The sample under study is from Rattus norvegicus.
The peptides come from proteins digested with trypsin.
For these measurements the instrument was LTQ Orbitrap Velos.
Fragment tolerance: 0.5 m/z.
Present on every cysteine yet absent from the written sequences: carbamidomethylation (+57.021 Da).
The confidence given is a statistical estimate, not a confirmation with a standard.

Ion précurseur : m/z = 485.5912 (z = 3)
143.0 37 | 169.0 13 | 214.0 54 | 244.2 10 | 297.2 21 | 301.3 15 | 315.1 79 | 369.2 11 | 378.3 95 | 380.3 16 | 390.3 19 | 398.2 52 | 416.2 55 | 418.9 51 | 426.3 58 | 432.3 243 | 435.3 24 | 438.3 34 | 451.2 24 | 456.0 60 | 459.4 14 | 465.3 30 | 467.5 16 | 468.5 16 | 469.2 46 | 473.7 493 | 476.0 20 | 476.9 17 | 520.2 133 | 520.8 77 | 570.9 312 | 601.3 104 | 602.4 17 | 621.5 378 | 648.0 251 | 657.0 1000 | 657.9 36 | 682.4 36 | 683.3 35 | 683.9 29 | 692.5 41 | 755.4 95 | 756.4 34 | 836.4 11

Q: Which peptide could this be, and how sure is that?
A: AAATTAVNPGPDGKGK
Chance of being right: 99%

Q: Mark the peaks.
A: 601.3 = y6; 755.4 = y8; 378.3 = y8^2+; 435.3 = y9^2+; 520.2 = y11^2+; 570.9 = y12^2+; 621.5 = y13^2+; 657.0 = y14^2+; 692.5 = y15^2+; 143.0 = b2; 214.0 = b3; 416.2 = b5; 426.3 = y9-H2O^2+; 648.0 = y14-H2O^2+; 432.3 = y14-H2O^3+; 297.2 = b4-H2O; 398.2 = b5-H2O; 469.2 = b6-H2O; 682.4 = b8-H2O; 602.4 = y6 M+1; 756.4 = y8 M+1